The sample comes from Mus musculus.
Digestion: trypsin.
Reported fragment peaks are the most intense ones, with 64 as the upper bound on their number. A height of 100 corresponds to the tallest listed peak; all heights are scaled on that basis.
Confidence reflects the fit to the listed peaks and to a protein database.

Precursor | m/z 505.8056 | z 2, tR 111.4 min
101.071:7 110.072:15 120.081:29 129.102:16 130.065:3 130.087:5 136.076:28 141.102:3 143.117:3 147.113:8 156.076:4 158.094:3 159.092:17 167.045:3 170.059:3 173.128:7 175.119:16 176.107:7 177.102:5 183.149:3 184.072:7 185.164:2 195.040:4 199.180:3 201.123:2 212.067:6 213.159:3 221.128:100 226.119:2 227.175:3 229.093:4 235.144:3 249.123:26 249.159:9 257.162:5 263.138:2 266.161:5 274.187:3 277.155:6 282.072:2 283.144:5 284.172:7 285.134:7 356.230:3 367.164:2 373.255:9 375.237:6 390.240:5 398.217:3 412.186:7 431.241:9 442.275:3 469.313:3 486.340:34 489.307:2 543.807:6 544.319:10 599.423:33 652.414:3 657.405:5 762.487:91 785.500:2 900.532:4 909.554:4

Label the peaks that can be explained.
175.119: y1 | 274.187: y2 | 373.255: y3 | 486.340: y4 | 599.423: y5 | 762.487: y6 | 909.554: y7 | 249.123: b2 | 412.186: b3 | 158.094: y1-NH3 | 257.162: y2-NH3 | 356.230: y3-NH3 | 469.313: y4-NH3 | 221.128: a2 | 185.164: int(LV-CO) | 199.180: int(IL-CO) | 213.159: int(LV) | 227.175: int(IL) | 249.159: int(YI-CO) | 277.155: int(YI) | 390.240: int(YIL) | 489.307: int(YILV) | 120.081: Imm-F | 136.076: Imm-Y

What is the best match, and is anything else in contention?
TFYILVVR
Conf.: near certain
Probable second peptide in the scan: NNSLWDKLIFHK, 3+, precursor 505.61. Ions: 147.113: y1 | 229.093: b2 | 284.172: y2 | 431.241: y3 | 657.405: y5 | 785.500: y6 | 900.532: y7